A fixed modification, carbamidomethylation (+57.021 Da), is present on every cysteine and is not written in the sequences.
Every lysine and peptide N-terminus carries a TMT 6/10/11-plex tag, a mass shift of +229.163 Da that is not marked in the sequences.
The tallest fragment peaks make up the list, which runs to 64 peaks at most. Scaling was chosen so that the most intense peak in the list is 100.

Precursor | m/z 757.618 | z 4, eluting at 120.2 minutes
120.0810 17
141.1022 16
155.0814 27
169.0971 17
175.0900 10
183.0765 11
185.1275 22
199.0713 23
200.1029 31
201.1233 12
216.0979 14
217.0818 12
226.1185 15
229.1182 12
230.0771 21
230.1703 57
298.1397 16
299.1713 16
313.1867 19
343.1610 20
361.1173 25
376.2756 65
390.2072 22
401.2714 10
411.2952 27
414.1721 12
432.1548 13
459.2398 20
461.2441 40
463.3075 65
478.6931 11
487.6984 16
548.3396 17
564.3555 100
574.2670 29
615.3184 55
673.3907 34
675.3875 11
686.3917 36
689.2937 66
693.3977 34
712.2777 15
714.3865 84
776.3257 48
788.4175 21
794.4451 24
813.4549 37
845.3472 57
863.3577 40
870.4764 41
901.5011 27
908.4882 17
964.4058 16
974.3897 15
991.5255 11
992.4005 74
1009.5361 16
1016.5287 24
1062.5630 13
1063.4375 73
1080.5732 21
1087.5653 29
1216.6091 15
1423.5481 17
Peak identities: 564.3555 is y3, 992.4005 is b7, 1063.4375 is b8, 689.2937 is b4, 376.2756 is y1, 463.3075 is y2, 230.1703 is intact tag, 845.3472 is b6-H2O, 776.3257 is b5, 863.3577 is b6, 693.3977 is y4, 200.1029 is int(AQ), 574.2670 is b3, 361.1173 is int(MND), 794.4451 is y5, 199.0713 is int(SE-H2O), 185.1275 is int(LA), 230.0771 is int(ND), 1080.5732 is y8, 459.2398 is b2, 343.1610 is int(NDI), 313.1867 is int(LAQ), 908.4882 is y6, 1423.5481 is b11, 299.1713 is int(AQV), 1009.5361 is y7, 964.4058 is a7, 974.3897 is b7-H2O, 216.0979 is int(TN), 432.1548 is int(AMND), 1062.5630 is y8-H2O, 217.0818 is int(SE), 201.1233 is int(DI-CO), 229.1182 is int(DI), 991.5255 is y7-H2O, 675.3875 is y4-H2O
Best hit: NDDDSSEAMNDILAQVATNTETSK (0.99)
Elemental formula: C117[13C]8H205N31[15N]2O51S | Calculated monoisotopic mass: 3026.4392 Da | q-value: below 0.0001 | Taxon: Homo sapiens

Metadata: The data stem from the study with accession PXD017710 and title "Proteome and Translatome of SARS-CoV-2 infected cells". Organism: Homo sapiens. Digestion protease: trypsin. The peptide ions were fragmented by HCD; the mass spectrometer was Q Exactive HF.